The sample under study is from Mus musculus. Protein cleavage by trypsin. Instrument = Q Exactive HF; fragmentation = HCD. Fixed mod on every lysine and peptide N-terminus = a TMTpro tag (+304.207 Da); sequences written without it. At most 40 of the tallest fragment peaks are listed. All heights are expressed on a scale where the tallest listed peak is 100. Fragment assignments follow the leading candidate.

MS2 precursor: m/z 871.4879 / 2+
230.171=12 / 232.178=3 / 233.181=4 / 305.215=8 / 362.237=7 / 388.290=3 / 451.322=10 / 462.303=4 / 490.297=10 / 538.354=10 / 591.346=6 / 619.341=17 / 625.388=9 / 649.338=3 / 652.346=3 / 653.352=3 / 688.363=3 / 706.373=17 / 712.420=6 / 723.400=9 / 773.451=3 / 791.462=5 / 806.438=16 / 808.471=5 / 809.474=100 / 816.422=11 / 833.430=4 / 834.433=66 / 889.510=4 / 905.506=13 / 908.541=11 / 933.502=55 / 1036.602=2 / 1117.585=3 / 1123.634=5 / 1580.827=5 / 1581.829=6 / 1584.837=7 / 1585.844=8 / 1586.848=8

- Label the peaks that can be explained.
  y1	451.322
y2	538.354
y3	625.388
y4	712.420
y5	809.474
y6	908.541
y7	1036.602
y8	1123.634
b1	362.237
b2	490.297
b3	619.341
b4	706.373
b5	834.433
b6	933.502
b8	1117.585
y5-H2O	791.462
b4-H2O	688.363
b5-H2O	816.422
a2	462.303
a3	591.346
a5	806.438
a6	905.506
cleaved tag	305.215

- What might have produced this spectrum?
  - GQESQVPSSSK (99%)

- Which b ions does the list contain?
  b1, b2, b3, b4, b5, b6 and b8.